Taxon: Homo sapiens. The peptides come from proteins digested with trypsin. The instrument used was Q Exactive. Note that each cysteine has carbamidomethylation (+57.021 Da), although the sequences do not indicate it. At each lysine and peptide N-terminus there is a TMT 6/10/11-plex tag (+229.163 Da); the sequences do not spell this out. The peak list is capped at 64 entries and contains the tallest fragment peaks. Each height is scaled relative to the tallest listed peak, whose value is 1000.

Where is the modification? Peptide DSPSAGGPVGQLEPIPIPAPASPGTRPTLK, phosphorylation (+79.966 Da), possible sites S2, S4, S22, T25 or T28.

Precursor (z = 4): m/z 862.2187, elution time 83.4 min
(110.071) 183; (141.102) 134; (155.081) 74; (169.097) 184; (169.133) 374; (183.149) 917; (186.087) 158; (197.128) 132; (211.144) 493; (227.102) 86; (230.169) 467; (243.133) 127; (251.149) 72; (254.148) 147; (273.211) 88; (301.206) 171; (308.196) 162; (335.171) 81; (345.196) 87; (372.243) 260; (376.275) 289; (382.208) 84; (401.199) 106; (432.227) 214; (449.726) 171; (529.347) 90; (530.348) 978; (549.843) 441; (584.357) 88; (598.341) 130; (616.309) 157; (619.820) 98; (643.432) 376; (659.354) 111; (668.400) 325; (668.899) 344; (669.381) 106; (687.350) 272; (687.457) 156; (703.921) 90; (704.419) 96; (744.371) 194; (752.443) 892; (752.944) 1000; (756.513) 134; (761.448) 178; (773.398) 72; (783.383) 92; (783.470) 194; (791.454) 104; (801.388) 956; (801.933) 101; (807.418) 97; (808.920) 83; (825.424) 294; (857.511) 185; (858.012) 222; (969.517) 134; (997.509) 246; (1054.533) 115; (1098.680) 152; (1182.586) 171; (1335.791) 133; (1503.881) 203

It is S22, and not T25, that fits y8^2 at 549.843 and y8 at 1098.680. What is seen for y8^2 at 549.843, y4 at 687.457 and y8 at 1098.680 fits S22 and does not fit T28. With the modification on S22 there is a fit to b5 at 687.350, b7 at 801.388 and b9 at 997.509; with it on S4 there is not. Answer: S22 (DSPSAGGPVGQLEPIPIPAPAS(+79.97)PGTRPTLK).

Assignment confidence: 99%
Peak identities: 186.087 is AGG internal; 230.169 is tag ion; 254.148 is GPV internal; 308.196 is PIP internal; 345.196 is b1; 376.275 is y1; 382.208 is PVGQ internal; 432.227 is b2; 549.843 is y8^2; 584.357 is y9-H3PO4^2; 616.309 is b4; 659.354 is a5; 668.400 is y11-H3PO4^2; 668.899 is y11-H3PO4^2 M+1; 687.350 is b5; 687.457 is y4; 703.921 is y12-H3PO4^2; 704.419 is y12-H3PO4^2 M+1; 744.371 is b6; 752.443 is y13-H3PO4^2; 752.944 is y13-H3PO4^2 M+1; 773.398 is a7; 783.383 is b7-H2O; 801.388 is b7; 857.511 is y15-H3PO4^2; 858.012 is y15-H3PO4^2 M+1; 969.517 is a9; 997.509 is b9; 1054.533 is b10; 1098.680 is y8; 1182.586 is b11; 1335.791 is y11-H3PO4; 1503.881 is y13-H3PO4